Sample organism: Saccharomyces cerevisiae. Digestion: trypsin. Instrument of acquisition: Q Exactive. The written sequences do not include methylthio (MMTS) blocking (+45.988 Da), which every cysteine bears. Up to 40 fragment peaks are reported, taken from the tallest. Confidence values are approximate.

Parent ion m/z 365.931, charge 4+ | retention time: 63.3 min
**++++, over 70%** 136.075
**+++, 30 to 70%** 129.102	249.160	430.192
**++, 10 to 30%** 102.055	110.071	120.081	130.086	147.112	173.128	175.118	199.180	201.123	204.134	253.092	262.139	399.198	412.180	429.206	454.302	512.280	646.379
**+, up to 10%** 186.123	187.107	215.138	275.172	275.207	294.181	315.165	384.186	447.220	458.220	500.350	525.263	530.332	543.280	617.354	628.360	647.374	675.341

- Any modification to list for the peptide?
  No.

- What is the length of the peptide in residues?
  A total of 12 residues.

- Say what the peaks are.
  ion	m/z
y1 +K	147.112
y2 +D	262.139
y3 +H	399.198
y4 +I	512.280
y5 +Y	675.341
b2 +KG	186.123
b3 +E	315.165
b4 +D	430.192
b5 +I	543.280
y1-H2O	129.102
y1-NH3	130.086
b4-H2O	412.180
b5-H2O	525.263
int(HD)	253.092
E immonium	102.055
H immonium	110.071
Y immonium	136.075

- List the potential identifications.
  KGEDIENYIHDK (0.99)

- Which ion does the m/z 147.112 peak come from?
  mz=147.112; ion=y1; description=the last residue (K), charge 1+